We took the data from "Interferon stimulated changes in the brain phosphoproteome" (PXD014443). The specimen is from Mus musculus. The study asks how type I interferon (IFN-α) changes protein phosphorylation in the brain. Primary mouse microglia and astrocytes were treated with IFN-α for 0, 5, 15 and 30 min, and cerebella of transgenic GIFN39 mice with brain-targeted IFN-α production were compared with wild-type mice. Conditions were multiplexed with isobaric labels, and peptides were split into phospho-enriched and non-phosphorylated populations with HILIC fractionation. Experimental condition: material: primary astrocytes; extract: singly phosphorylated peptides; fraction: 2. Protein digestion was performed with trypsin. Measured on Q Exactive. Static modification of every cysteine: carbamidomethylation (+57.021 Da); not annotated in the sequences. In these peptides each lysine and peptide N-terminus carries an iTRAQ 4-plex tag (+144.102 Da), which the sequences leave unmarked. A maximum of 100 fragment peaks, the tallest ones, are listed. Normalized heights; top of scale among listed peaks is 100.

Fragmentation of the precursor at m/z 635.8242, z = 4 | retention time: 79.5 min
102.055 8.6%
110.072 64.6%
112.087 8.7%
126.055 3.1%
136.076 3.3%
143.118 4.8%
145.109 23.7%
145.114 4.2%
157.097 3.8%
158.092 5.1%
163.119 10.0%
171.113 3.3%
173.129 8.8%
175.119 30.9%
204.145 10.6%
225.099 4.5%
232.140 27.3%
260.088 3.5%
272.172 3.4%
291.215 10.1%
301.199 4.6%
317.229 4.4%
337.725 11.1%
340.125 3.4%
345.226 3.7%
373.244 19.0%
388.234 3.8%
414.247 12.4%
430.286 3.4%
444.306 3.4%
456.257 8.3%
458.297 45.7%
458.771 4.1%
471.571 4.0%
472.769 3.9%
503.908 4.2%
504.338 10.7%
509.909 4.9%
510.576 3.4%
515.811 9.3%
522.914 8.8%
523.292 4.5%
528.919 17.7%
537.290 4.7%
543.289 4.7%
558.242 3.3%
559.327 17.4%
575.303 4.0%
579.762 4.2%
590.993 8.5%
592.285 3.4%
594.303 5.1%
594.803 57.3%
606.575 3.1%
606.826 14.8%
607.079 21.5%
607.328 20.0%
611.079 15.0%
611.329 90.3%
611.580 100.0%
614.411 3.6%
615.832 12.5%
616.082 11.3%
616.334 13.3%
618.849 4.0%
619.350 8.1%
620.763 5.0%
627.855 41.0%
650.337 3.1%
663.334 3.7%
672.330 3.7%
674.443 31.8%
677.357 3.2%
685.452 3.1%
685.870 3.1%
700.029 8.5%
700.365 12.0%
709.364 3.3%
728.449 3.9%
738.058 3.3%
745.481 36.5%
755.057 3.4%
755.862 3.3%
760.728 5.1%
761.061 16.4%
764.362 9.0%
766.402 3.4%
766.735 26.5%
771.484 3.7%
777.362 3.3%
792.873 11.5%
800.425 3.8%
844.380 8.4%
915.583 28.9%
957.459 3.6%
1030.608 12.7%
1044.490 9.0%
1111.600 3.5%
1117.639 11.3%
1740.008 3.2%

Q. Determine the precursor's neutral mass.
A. The m/z less the proton mass (1.00728), all multiplied by 4, is 2539.268 Da.

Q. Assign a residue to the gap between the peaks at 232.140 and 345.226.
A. Spacing 113.086 -> leucine or isoleucine (L/I), residue mass 113.084.

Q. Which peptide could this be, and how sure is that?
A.
- SLS(+79.97)EEKEDHSDGLAGLKGR 0.95

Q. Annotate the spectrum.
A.
102.055	imm(E)
110.072	imm(H)
112.087	imm(R-NH3)
143.118	int. GL-CO
145.109	cleaved tag
158.092	y1-NH3
171.113	int. GL
175.119	y1
204.145	a1
225.099	int. HS
232.140	b1
260.088	int. SDG
317.229	a2
337.725	y5++
340.125	int. DHS
345.226	b2
373.244	y6++
414.247	b3-H3PO4
458.297	y8++
472.769	b6-H3PO4++
504.338	y3
515.811	y9++
537.290	b7-H3PO4++
543.289	b4-H3PO4
559.327	y10++
590.993	y14+++
594.803	b8-H3PO4++
611.329	prec-H3PO4++++
611.580	prec-H3PO4++++ M+1
618.849	y11-H2O++
627.855	y11++
663.334	b9-H3PO4++
672.330	b5-H3PO4
674.443	y5
728.449	y6-NH3
745.481	y6
764.362	b11-H3PO4++
792.873	b12-H3PO4++
915.583	y8
1030.608	y9
1117.639	y10

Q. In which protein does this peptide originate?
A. Microtubule-associated serine/threonine-protein kinase 2 (Mast2, Q60592), residues 815 to 833.